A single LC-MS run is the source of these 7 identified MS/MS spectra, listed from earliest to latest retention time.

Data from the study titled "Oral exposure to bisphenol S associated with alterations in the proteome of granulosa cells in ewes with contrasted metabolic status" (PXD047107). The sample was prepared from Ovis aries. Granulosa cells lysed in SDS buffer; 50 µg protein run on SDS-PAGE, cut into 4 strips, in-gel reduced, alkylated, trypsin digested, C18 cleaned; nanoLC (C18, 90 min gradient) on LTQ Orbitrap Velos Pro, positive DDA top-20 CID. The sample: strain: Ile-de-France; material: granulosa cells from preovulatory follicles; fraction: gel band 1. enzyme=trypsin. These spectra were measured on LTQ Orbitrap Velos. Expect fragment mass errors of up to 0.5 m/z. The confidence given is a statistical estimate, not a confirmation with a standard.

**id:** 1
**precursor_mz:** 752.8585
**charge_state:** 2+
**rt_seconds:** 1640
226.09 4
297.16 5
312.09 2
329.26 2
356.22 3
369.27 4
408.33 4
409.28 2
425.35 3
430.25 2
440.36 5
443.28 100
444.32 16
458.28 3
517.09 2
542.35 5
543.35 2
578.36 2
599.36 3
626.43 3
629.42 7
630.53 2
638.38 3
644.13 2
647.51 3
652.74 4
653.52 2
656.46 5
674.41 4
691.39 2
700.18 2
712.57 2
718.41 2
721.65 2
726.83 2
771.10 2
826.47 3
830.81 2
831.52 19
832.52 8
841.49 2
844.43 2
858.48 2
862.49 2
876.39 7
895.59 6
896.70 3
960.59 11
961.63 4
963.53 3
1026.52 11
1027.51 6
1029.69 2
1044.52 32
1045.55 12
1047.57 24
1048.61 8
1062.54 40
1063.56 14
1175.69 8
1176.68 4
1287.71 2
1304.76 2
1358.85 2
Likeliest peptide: SLEGASESDSVPQAK, 99%
Matched intensity: 78%; From protein: MIA SH3 domain ER export factor 3 (MIA3, A0AC11E2E7); Species: Ovis aries; Order not fixed by the main ion series: S1-L2, G4-A5, S8-D9, P12-K15
Fragment annotation: 329.26 = y3-NH3 | 369.27 = b4-H2O | 425.35 = y4-H2O | 430.25 = a5 | 440.36 = b5-H2O | 443.28 = y4 | 444.32 = y4 iso1 | 458.28 = b5 | 542.35 = y5 | 543.35 = y5 iso1 | 629.42 = y6 | 630.53 = y6 iso1 | 656.46 = b7-H2O | 674.41 = b7 | 831.52 = y8 | 832.52 = y8 iso1 | 858.48 = b9-H2O | 876.39 = b9 | 960.59 = y9 | 961.63 = y9 iso1 | 963.53 = b10 | 1044.52 = b11-H2O | 1045.55 = b11-H2O iso1 | 1047.57 = y10 | 1048.61 = y10 iso1 | 1062.54 = b11 | 1063.56 = b11 iso1 | 1175.69 = y12 | 1176.68 = y12 iso1 | 1304.76 = y13

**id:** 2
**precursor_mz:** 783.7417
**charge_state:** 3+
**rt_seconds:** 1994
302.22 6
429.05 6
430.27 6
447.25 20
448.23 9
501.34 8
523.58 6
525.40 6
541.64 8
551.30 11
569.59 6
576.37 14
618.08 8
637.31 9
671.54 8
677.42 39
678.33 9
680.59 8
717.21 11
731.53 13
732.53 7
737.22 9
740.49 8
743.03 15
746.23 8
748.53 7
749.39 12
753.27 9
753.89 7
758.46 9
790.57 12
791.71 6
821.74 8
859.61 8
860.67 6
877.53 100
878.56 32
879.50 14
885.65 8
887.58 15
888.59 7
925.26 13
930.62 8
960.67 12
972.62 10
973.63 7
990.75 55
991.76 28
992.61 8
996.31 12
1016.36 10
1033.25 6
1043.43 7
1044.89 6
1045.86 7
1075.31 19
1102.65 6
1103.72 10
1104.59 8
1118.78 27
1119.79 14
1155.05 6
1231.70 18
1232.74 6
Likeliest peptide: SLTQAKEESEKQLSLTEAQTK, 99%
Matched intensity: 66%; Order not fixed by the main ion series: S1-L2, K6-E7, E8-E10, A18-K21
Fragment annotation: 302.22 = b3 | 447.25 = y4 | 501.34 = b5 | 576.37 = y5 | 671.54 = b12-H2O++ | 677.42 = y6 | 678.33 = y6 iso1 | 680.59 = b12++ | 717.21 = y19+++ | 737.22 = b13++ | 740.49 = b7-H2O | 758.46 = b7 | 790.57 = y7 | 791.71 = y7 iso1 | 859.61 = y8-H2O or a8 | 877.53 = y8 | 878.56 = y8 iso1 | 887.58 = b8 or b16++ | 925.26 = y16++ | 960.67 = y17++ | 972.62 = y9-H2O | 990.75 = y9 | 991.76 = y9 iso1 | 1075.31 = y19++ | 1103.72 = b10 | 1104.59 = b10 iso1 | 1118.78 = y10 | 1119.79 = y10 iso1 | 1231.70 = b11 | 1232.74 = b11 iso1

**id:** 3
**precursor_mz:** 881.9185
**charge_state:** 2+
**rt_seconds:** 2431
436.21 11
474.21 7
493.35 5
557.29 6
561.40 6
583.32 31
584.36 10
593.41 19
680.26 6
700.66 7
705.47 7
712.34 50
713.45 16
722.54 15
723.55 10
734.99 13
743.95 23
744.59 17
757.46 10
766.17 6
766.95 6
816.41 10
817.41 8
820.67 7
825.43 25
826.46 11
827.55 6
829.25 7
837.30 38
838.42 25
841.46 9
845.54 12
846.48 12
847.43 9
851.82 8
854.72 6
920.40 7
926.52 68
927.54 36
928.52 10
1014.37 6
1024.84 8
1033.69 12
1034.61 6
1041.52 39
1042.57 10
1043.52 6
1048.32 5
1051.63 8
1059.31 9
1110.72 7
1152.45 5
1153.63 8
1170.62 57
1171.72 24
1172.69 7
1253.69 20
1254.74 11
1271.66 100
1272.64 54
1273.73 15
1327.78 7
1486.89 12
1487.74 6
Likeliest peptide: LYSKTEDTIEFTC(cam)R, 99%
Matched intensity: 76%; Order not fixed by the main ion series: L1-Y2, S3-K4, T12-R14
Fragment annotation: 436.21 = y3 | 474.21 = b4-H2O | 583.32 = y4 | 584.36 = y4 iso1 | 593.41 = b5 | 705.47 = b6-NH3 | 712.34 = y5 | 713.45 = y5 iso1 | 722.54 = b6 | 734.99 = y12-H2O++ | 743.95 = y12++ | 816.41 = y13-H2O++ | 825.43 = y6 | 826.46 = y6 iso1 | 837.30 = b7 | 838.42 = b7 iso1 | 920.40 = b8-H2O | 926.52 = y7 | 927.54 = y7 iso1 | 1033.69 = b9-H2O | 1041.52 = y8 | 1042.57 = y8 iso1 | 1051.63 = b9 | 1153.63 = y9-NH3 | 1170.62 = y9 | 1171.72 = y9 iso1 | 1253.69 = y10-H2O | 1254.74 = y10-H2O iso1 | 1271.66 = y10 | 1272.64 = y10 iso1 | 1327.78 = b11 | 1486.89 = y12 | 1487.74 = y12 iso1

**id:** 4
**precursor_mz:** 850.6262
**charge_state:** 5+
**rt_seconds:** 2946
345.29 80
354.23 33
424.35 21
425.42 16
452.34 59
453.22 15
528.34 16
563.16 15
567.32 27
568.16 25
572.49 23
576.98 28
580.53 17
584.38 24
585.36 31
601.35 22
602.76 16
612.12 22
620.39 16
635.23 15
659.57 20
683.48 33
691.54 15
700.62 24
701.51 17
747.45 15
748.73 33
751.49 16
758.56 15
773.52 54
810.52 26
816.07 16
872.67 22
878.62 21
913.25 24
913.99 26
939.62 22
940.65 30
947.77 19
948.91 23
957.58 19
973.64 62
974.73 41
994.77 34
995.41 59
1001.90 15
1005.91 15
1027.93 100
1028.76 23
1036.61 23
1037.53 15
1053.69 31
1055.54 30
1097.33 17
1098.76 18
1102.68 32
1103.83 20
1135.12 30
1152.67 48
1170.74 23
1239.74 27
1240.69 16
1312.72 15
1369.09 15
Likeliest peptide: QNQVKDNENVVNEYSSHLEKHQLYIHETVNSNIPTK, 90%
Matched intensity: 42%; Order not fixed by the main ion series: Q1-V10, N12-K20, H21-L23, Y24-I25, T28-V29, N32-I33, P34-K36
Fragment annotation: 345.29 = y3 | 354.23 = b3-NH3 | 452.34 = b4-H2O | 453.22 = b4-H2O iso1 | 572.49 = y5 | 585.36 = b10++ | 620.39 = y11++ | 659.57 = y6 | 758.56 = y13++ | 773.52 = y7 | 872.67 = y8 or b15-H2O++ | 947.77 = y16++ | 973.64 = y9 | 974.73 = y9 iso1 | 994.77 = y25+++ | 1027.93 = y26+++ | 1102.68 = y10 | 1103.83 = y10 iso1 | 1239.74 = y11 | 1240.69 = y11 iso1

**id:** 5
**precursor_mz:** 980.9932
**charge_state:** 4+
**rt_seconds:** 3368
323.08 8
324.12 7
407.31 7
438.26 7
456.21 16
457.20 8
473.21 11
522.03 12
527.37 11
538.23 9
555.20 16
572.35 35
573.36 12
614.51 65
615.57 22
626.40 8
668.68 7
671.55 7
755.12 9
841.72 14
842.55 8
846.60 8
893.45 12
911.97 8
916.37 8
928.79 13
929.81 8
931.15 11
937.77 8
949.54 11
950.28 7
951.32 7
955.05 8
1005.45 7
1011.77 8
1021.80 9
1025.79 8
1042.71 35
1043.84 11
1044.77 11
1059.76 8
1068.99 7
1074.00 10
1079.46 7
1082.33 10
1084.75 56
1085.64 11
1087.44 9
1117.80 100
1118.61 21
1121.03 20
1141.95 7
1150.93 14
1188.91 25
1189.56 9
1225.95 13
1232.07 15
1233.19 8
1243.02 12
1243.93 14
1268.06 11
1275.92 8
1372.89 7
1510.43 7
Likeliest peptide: DNENVVNEYSSHLEKHQLYIHETVNSNIPTKLR, 90%
Matched intensity: 38%; Order not fixed by the main ion series: D1-N4, N7-K15, H16-Q17, T23-V24, N27-I28, P29-R33
Fragment annotation: 456.21 = b4-NH3 | 473.21 = b4 | 522.03 = y9++ | 572.35 = b5 | 573.36 = b5 iso1 | 614.51 = y5 | 615.57 = y5 iso1 | 671.55 = b6 | 755.12 = y13++ | 841.72 = y7 | 842.55 = y7 iso1 | 928.79 = y8 | 929.81 = y8 iso1 | 949.54 = y16++ | 1025.79 = y9-NH3 | 1042.71 = y9 | 1043.84 = y9 iso1 | 1068.99 = b18++ | 1082.33 = y18++ | 1150.93 = b19++ | 1243.02 = y11 | 1275.92 = b21++

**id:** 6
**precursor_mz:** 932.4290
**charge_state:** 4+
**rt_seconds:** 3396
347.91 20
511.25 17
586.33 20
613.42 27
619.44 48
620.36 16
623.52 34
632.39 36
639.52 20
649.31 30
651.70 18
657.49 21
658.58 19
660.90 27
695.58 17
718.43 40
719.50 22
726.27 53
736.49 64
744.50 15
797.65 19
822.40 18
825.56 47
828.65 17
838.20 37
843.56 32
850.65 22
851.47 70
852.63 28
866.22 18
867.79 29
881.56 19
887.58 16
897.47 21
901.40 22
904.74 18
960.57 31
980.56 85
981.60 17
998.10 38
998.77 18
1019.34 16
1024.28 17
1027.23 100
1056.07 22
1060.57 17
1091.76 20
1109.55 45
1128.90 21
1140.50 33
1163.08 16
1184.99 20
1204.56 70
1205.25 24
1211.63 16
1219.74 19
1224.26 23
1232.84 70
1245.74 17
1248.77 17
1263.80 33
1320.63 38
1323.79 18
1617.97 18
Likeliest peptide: ADDKVQPGEQC(cam)LYILHANPEQGPGEEDSNC(cam)VTR, 90%
Matched intensity: 53%; Order not fixed by the main ion series: A1-Q6, P7-I14, A17-N18, P19-E20, P23-G24, N29-R33
Fragment annotation: 511.25 = b5-H2O | 623.52 = b16+++ | 632.39 = y11++ or y5-NH3 | 639.52 = b6-H2O | 649.31 = y5 | 657.49 = b6 | 736.49 = y6 | 822.40 = b22+++ | 838.20 = y15++ | 851.47 = y7 | 852.63 = y7 iso1 | 866.22 = b15++ | 980.56 = y8 | 981.60 = y8 iso1 | 998.10 = b27+++ | 1024.28 = y27+++ | 1027.23 = b18++ or b28+++ | 1109.55 = y9 | 1140.50 = b20++ | 1204.56 = b21++ | 1211.63 = b11-NH3 | 1232.84 = b22++ | 1263.80 = y11 | 1320.63 = y12 | 1323.79 = b12-H2O | 1617.97 = b14

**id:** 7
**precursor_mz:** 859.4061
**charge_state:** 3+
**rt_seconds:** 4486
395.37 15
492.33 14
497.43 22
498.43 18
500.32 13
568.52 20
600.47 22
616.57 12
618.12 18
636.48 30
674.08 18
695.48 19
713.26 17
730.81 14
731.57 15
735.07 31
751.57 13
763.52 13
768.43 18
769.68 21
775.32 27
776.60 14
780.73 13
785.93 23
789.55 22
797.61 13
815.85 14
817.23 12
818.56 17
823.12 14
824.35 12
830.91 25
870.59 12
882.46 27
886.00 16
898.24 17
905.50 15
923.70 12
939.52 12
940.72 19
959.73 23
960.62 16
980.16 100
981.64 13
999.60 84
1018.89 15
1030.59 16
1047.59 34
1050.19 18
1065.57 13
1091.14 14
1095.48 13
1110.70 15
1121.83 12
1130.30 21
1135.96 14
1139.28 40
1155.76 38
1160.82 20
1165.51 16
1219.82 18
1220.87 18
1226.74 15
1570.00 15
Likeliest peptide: ADIGC(cam)TPGSGRDYAGVFTDAGLTFK, 99%
Matched intensity: 35%; Order not fixed by the main ion series: A1-D2, P7-G10, R11-D12, G15-V16, F17-T18, A20-L22, T23-K25
Fragment annotation: 395.37 = y3 | 636.48 = y6 | 695.48 = y13++ | 751.57 = y7 | 789.55 = b16++ | 797.61 = y23+++ | 830.91 = y15++ | 980.16 = y19++ | 981.64 = y9-H2O | 999.60 = y9 | 1030.59 = y20++ | 1110.70 = y21++ | 1139.28 = y22++ | 1155.76 = y11 | 1226.74 = y12